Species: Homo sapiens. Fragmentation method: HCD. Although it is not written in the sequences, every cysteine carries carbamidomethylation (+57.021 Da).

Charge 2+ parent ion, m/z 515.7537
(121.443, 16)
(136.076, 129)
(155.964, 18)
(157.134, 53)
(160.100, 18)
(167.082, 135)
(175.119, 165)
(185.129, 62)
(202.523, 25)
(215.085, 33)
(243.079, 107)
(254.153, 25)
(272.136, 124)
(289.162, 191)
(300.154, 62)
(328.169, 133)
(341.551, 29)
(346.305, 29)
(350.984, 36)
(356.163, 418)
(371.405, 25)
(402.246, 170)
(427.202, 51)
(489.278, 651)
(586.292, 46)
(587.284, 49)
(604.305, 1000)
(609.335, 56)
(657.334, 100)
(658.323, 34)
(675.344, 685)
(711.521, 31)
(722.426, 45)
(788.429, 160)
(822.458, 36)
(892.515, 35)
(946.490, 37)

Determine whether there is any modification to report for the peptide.
Yes, it has cyclisation to pyroglutamate on the N-terminus.

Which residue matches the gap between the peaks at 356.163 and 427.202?
Spacing 71.039 -> alanine (A), residue mass 71.037.

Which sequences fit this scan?
[-17.0265]-QMLADSINR (99%)

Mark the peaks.
y_1 at 175.119, y_2 at 289.162, y_3 at 402.246, y_4 at 489.278, y_5 at 604.305, y_6 at 675.344, y_7 at 788.429, b_2 at 243.079, b_3 at 356.163, b_4 at 427.202, y_2-NH3 at 272.136, y_5-H2O at 586.292, y_5-NH3 at 587.284, y_6-H2O at 657.334, a_2 at 215.085, a_3 at 328.169, int. LA-CO at 157.134, int. LA at 185.129, int. LAD at 300.154

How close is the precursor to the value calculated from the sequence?
The theoretical m/z is 515.7529, which gives an error of +1.5 ppm.